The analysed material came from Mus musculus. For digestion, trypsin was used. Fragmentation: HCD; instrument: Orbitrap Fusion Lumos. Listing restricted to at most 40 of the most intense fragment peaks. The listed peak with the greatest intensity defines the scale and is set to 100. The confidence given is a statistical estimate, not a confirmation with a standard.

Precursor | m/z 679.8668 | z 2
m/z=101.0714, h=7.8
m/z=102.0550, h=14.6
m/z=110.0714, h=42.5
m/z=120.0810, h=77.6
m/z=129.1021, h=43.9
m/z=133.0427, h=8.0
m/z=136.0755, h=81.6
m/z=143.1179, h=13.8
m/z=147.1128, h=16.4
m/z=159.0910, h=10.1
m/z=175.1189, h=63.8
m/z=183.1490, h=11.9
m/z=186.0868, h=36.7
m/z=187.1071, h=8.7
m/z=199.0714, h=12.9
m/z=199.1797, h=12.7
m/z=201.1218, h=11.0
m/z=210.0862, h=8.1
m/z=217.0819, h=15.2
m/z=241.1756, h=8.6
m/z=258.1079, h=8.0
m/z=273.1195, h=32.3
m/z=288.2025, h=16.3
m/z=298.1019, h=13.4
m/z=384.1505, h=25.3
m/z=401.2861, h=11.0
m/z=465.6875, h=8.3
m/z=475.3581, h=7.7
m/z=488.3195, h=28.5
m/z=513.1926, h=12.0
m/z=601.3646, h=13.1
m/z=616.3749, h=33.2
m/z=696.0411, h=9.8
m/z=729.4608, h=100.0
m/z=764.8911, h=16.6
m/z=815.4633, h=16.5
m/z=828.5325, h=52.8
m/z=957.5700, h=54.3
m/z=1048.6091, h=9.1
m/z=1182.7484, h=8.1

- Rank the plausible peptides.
  ESGQEVLQSLIR
Assignment confidence: 99%

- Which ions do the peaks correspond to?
  101.0714 is immonium Q; 102.0550 is a1; 175.1189 is y1; 186.0868 is int. GQ; 199.0714 is b2-H2O; 201.1218 is int. SL; 217.0819 is b2; 258.1079 is int. QE; 273.1195 is int. SGQ; 288.2025 is y2; 384.1505 is b4-H2O; 401.2861 is y3; 488.3195 is y4; 513.1926 is b5-H2O; 616.3749 is y5; 729.4608 is y6; 828.5325 is y7; 957.5700 is y8

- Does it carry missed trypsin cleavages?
  None were missed.

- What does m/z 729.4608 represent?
  You are looking at y6 at m/z 729.4608, which corresponds to the last 6 residues (LQSLIR), charge 1+.

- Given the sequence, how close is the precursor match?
  From the calculated m/z, 679.8673, an error of -0.8 ppm follows.

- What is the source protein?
  Chromodomain-helicase-DNA-binding protein 2 (Chd2, E9PZM4), residues 777 to 788.